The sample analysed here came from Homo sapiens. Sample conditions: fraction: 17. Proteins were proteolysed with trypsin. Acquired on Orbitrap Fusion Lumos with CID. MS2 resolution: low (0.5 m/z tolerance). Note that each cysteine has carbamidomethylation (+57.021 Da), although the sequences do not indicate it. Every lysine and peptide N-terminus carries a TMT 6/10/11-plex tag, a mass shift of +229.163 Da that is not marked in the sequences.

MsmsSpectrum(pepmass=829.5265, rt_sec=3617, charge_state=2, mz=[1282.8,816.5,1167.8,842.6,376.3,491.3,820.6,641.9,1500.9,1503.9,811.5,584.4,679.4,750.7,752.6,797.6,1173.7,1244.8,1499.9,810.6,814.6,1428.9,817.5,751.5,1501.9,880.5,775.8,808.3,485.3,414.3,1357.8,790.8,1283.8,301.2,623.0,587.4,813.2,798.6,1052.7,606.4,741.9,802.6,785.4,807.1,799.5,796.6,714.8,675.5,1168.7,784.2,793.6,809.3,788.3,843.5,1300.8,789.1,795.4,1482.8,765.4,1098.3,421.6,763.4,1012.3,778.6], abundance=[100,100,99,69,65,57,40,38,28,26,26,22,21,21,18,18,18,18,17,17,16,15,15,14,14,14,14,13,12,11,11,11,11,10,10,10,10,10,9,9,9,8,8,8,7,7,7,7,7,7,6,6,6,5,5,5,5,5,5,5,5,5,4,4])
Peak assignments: 376.3: y1 +K | 491.3: y2 +D | 606.4: y3 +D | 816.5: y5 +PL | 1173.7: y6 +K | 587.4: y6++ | 1244.8: y7 +A | 623.0: y7++ | 1357.8: y8 +L | 679.4: y8++ | 301.2: b1 +A | 414.3: b2 +L | 485.3: b3 +A | 842.6: b4 +K | 1052.7: b6 +PL | 1167.8: b7 +D | 584.4: b7++ | 1282.8: b8 +D | 641.9: b8++ | 814.6: a4 | 820.6: parent-H2O++ | 817.5: y5 isotope | 843.5: b4 isotope | 1168.7: b7 isotope | 1283.8: b8 isotope
Candidate: ALAKPLDDK
ID confidence: 99%
Modified residues: only the fixed ones
Formula: C67[13C]12H135N14[15N]3O20
Precursor mass error: +0.1 ppm
Bonds covered: 7 of 8
From protein: MMS19 nucleotide excision repair protein homolog (MMS19, Q96T76)
Protein positions: 999-1007
Protein's organism: Homo sapiens
Neutral mass: 1657.038 Da